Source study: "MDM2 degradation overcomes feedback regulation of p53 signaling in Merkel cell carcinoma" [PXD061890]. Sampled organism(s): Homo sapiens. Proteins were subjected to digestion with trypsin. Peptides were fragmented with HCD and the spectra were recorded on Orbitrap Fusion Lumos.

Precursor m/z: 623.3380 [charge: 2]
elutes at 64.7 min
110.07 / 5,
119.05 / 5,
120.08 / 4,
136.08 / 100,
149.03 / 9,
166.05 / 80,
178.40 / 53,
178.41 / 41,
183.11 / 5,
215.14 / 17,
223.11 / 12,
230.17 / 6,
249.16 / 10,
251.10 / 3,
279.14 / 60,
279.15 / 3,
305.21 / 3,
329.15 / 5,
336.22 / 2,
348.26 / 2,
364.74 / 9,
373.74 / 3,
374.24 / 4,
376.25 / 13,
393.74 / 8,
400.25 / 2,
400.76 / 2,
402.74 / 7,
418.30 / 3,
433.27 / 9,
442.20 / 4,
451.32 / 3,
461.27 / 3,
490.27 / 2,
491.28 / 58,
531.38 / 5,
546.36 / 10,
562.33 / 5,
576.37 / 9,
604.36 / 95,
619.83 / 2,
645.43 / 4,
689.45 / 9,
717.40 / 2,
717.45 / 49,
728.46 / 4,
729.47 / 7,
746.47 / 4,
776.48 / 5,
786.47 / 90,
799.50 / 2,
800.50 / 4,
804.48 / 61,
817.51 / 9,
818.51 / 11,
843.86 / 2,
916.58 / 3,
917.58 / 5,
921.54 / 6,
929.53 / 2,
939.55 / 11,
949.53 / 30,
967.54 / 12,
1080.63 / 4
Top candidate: [TMTpro]-ADLISYLM[Oxidation]
Match confidence: 0.99
Elemental formula: C50[13C]7H93N9[15N]2O17S
Bonds covered: 7 of 7
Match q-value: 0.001
Protein: Tyrosyl-DNA phosphodiesterase 1 (TDP1, Q9NUW8)
Location: 321-328
Observed mass: 1244.661 Da
Termini: one end was not made by the enzyme
Order taken from the database: none
Ions assigned: y1 = 166.05, y2 = 279.14, y3 = 442.20, b1 = 376.25, b2 = 491.28, b3 = 604.36, b4 = 717.45, b5 = 804.48, b6 = 967.54, b7 = 1080.63, y2-CH4SO = 215.14, b5-H2O = 786.47, b6-H2O = 949.53, a1 = 348.26, a3 = 576.37, a4 = 689.45, a5 = 776.48, a6 = 939.55, SY-CO internal = 223.11, SY internal = 251.10, imm. Y = 136.08, whole tag = 305.21